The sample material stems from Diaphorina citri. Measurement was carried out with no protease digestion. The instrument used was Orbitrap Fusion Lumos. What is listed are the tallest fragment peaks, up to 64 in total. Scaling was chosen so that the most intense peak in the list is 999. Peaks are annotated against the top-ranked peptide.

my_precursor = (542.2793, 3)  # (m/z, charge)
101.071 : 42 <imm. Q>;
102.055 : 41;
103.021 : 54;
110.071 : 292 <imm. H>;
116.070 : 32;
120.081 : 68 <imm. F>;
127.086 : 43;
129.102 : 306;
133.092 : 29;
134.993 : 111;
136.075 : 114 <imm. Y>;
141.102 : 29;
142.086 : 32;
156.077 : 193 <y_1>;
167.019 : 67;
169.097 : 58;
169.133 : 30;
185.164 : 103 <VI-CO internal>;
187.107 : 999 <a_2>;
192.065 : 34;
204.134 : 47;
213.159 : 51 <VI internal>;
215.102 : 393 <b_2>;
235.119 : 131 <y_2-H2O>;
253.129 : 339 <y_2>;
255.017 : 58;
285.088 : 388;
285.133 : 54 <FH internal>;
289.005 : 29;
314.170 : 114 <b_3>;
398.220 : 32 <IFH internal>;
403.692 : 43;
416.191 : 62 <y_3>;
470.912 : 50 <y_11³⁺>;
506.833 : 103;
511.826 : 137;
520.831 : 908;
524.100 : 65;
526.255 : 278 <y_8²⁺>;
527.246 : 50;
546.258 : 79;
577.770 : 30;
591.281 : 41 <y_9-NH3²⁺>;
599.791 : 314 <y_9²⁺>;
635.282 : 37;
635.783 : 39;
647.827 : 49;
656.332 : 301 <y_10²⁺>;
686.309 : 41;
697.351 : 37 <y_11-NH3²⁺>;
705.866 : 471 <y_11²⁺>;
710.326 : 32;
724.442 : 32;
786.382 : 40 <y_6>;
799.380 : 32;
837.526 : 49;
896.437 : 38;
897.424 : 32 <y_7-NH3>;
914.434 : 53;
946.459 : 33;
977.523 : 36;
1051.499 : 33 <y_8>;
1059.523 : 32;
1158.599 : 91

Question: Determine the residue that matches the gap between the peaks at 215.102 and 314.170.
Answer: They sit 99.068 apart, and that matches valine (V) (residue mass 99.068).

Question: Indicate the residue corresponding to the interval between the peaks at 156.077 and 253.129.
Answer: Taking the difference yields 97.052, in agreement with proline (P), residue mass 97.053.

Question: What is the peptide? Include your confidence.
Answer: DVVIFHQNKQYPH
How sure: 0.99